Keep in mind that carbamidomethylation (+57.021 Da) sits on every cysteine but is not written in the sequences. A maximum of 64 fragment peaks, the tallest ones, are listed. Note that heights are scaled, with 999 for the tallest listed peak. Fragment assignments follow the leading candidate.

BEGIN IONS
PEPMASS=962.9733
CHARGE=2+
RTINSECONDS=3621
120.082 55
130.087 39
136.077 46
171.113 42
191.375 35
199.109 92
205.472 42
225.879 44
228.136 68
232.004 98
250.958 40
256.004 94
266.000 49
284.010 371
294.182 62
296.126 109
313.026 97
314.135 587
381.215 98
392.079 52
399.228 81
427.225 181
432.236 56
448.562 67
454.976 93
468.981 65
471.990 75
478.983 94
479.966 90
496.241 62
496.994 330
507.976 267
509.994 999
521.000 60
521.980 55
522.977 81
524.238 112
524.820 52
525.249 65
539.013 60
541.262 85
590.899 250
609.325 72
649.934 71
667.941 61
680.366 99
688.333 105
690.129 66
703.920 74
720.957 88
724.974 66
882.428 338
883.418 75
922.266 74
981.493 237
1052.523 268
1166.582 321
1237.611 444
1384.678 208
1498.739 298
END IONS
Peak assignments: 120.082 -> imm(F); 130.087 -> y1-17; 171.113 -> a2; 199.109 -> b2; 228.136 -> internal IN; 294.182 -> y2; 296.126 -> b3-18; 314.135 -> b3; 381.215 -> y3; 399.228 -> a4; 427.225 -> b4; 496.241 -> y4; 524.238 -> b5-17; 541.262 -> b5; 609.325 -> y5; 680.366 -> y6; 688.333 -> b6; 882.428 -> y8; 981.493 -> y9; 1052.523 -> y10; 1166.582 -> y11; 1237.611 -> y12; 1384.678 -> y13; 1498.739 -> y14
Proposed sequence: PTDINFANAVSDALDSFK
Estimated confidence: 99%
Other candidates: none found
Modified residues: none
Elemental formula: C85H129N21O30
Neutral mass: 1923.932 Da

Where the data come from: Organism(s): Homo sapiens. The technique used to fragment the peptides was HCD.